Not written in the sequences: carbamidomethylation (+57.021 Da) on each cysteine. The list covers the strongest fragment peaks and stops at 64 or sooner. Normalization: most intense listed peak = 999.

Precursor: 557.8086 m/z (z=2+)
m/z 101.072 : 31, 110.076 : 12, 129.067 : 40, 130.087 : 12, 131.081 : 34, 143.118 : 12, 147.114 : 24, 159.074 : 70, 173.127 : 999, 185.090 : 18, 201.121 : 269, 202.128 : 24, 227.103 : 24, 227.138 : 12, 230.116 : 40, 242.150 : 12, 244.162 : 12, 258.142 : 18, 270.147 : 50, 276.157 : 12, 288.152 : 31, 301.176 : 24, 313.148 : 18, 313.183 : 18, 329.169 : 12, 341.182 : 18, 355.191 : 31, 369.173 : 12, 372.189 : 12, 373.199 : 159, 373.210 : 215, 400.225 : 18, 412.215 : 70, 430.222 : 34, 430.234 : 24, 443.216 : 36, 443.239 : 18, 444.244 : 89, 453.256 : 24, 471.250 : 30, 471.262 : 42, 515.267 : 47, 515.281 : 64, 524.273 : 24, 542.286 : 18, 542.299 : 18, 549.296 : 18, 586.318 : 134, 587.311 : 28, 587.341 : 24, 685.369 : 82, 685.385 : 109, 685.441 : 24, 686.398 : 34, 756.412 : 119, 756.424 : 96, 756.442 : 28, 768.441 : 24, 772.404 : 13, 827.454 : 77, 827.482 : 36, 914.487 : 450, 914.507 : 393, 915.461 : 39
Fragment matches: 147.114 = y1+ | 276.157 = y2+ | 373.210 = y3+ | 444.244 = y4+ | 515.281 = y5+ | 586.318 = y6+ | 685.385 = y7+ | 756.424 = y8+ | 827.454 = y9+ | 914.487 = y10+ | 201.121 = b2+ | 288.152 = b3+ | 430.234 = b5+ | 130.087 = y1-NH3+ | 258.142 = y2-H2O+ | 355.191 = y3-H2O+ | 270.147 = b3-H2O+ | 341.182 = b4-H2O+ | 412.215 = b5-H2O+ | 173.127 = a2+ | 549.296 = precursor-NH3++ | 131.081 = int SA-CO | 159.074 = int SA | 227.103 = int PE | 230.116 = int SAA | 242.150 = int AAV | 313.183 = int AAVA | 369.173 = int AAPE | 202.128 = b2+ iso1 | 587.311 = y6+ iso1 | 686.398 = y7+ iso1
What it could be:
* TVSAAVAAAPEK (prob. 99%)
Chemical formula: C48H83N13O17
Theoretical neutral mass: 1113.6030 Da
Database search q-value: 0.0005
Neutral mass: 1113.603 Da
Order taken from the database: T1-V2

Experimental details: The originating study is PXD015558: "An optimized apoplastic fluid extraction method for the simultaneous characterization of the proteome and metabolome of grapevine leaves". Sample from Vitis vinifera. Sample details: material: leaf apoplastic fluid; extract: apoplastic proteins, methanol/ammonium acetate precipitated, in-gel trypsin digest. Digestion protease: trypsin. MS used: TripleTOF 6600.